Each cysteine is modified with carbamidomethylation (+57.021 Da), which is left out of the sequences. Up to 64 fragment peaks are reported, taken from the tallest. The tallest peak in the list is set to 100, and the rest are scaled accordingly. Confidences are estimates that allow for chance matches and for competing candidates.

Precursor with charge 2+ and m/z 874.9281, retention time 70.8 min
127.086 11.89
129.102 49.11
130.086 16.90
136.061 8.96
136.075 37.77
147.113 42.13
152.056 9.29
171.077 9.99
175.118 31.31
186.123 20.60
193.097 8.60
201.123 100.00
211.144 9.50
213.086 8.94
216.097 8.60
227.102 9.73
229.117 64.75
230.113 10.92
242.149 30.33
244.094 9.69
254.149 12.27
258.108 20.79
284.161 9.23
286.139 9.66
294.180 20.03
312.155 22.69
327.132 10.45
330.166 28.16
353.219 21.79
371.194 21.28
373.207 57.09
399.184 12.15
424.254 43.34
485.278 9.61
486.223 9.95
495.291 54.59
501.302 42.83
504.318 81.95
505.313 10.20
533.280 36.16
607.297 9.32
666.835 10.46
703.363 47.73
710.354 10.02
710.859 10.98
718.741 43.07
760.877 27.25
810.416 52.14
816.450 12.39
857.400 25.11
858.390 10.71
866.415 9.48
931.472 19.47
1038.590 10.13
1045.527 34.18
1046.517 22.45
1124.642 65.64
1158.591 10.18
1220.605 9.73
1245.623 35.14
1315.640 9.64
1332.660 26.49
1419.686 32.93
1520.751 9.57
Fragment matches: 147.113: y(1), 373.207: y(3), 501.302: y(4), 703.363: y(6), 816.450: y(7), 931.472: y(8), 1045.527: y(9), 1158.591: y(10), 1245.623: y(11), 1332.660: y(12), 666.835: y(12)^2, 1419.686: y(13), 710.354: y(13)^2, 1520.751: y(14), 760.877: y(14)^2, 229.117: b(2), 330.166: b(3), 1046.517: b(10), 129.102: y(1)-18, 130.086: y(1)-17, 1315.640: y(12)-17, 312.155: b(3)-18, 399.184: b(4)-18, 486.223: b(5)-18, 201.123: a(2), 866.415: p-17^2, 227.102: internal PE, 710.859: y(13)^2+i
Candidate: N[Deamidated]LTSSSLNDISDKPEK, 0.95
Modified residues: deamidation on N1; Formula: C72H121N19O31; Calculated monoisotopic mass: 1747.8476 Da; Error: -3.4 ppm; Cleavages seen: 12 of 15; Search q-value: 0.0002; Protein: Electrogenic sodium bicarbonate cotransporter 1 (Slc4a4, O88343); Location: 252-267; Taxon: Mus musculus; Stretches of unproven order: N1-L2, S11-D12, P14-E15

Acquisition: The sample material stems from Mus musculus. The sample: genotype: wild type. The peptides result from digestion with trypsin. Run on Q Exactive Plus, fragmented with HCD.